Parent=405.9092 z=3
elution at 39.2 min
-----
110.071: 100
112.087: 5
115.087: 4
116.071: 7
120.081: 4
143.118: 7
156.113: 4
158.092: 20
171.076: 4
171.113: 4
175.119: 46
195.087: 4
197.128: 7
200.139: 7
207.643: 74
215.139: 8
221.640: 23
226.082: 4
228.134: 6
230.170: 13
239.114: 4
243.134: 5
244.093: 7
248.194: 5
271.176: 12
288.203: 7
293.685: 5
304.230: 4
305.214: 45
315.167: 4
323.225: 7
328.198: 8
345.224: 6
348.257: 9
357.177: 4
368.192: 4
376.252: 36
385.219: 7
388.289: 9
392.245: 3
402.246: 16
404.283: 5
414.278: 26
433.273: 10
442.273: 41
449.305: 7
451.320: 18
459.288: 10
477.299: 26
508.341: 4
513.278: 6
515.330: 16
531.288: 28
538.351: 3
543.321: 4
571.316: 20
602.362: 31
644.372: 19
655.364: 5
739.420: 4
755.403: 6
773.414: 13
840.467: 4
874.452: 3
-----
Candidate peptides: {"(+304.21)-ATHSGLGLR": "95%"}
PTMs: a TMTpro tag on the N-terminus
Error: +0.1 ppm
Cleavages seen: 7 of 8
Species: Mus musculus
Order not fixed by the main ion series: G5-L6
Annotated peaks: 110.071 imm. H | 112.087 imm. R-NH3 | 158.092 y1-NH3 | 175.119 y1 | 228.134 GLG internal | 271.176 y2-NH3 | 288.203 y2 | 305.214 cleaved tag | 315.167 SGLG internal | 328.198 y3-NH3 | 345.224 y3 | 348.257 a1 | 376.252 b1 | 449.305 a2 | 459.288 b2-H2O | 477.299 b2 | 515.330 y5 | 602.362 y6 | 739.420 y7 | 840.467 y8

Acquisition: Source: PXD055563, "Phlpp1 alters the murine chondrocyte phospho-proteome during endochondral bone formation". The sample analysed here came from Mus musculus. The sample: material: chondrocytes; extract: total protein (unenriched); fraction: 04. Proteins were digested with trypsin. Run on Orbitrap Fusion Lumos.